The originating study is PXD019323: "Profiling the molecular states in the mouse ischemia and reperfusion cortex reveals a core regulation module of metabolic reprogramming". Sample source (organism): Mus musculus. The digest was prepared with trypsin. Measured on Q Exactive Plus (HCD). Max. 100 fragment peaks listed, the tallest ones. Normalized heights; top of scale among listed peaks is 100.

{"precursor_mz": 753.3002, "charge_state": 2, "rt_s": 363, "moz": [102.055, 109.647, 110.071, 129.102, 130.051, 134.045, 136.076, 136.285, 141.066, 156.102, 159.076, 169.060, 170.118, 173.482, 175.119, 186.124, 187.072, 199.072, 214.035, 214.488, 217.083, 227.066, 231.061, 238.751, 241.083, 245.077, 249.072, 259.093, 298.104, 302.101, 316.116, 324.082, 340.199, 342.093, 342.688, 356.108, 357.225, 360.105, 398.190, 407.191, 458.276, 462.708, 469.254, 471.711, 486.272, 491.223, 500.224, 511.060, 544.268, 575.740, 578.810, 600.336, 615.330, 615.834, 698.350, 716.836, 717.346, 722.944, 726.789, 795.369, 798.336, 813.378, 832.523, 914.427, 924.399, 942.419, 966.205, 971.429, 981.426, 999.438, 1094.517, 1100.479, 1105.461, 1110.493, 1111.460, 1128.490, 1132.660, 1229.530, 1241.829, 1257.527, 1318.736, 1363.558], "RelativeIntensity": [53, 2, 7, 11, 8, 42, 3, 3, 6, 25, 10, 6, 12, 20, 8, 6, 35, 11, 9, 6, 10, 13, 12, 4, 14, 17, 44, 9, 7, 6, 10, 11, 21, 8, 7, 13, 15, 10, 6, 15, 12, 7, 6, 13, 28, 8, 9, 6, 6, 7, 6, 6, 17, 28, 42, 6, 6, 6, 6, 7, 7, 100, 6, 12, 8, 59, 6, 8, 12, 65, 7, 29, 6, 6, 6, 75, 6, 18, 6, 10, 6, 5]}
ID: K(+72.02)REPDDEGEEDD
How sure: 0.85
Elemental formula: C58H88N16O31
Calculated mass: 1504.5801 Da
Error: +3.8 ppm
Share of listed intensity explained: 69%
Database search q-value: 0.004
Taxon: Mus musculus
Observed mass: 1504.586 Da
Residues the ladder does not order: K1-R2, P4-D5
Fragment ions:
y1 +D 134.045
y2 +D 249.072
b2 +K(+72.02)R 357.225
b3 +E 486.272
b5 +PD 698.350
b6 +D 813.378
b6++ 407.191
b7 +E 942.419
b7++ 471.711
b8 +G 999.438
b8++ 500.224
b9 +E 1128.490
b10 +E 1257.527
y2-H2O 231.061
y3-H2O 360.105
b2-NH3 340.199
b6-H2O 795.369
b6-H2O++ 398.190
b7-H2O 924.399
b7-H2O++ 462.708
b8-H2O 981.426
b8-H2O++ 491.223
b9-NH3 1111.460
a3 458.276
a7 914.427
a10 1229.530
internal-EG-CO 159.076
internal-EG-H2O 169.060
internal-EG 187.072
internal-DE-CO 217.083
internal-DE-H2O 227.066
internal-EE-H2O 241.083
internal-DE 245.077
internal-EE 259.093
internal-EGE-H2O 298.104
internal-DEG 302.101
internal-EGE 316.116
imm E 102.055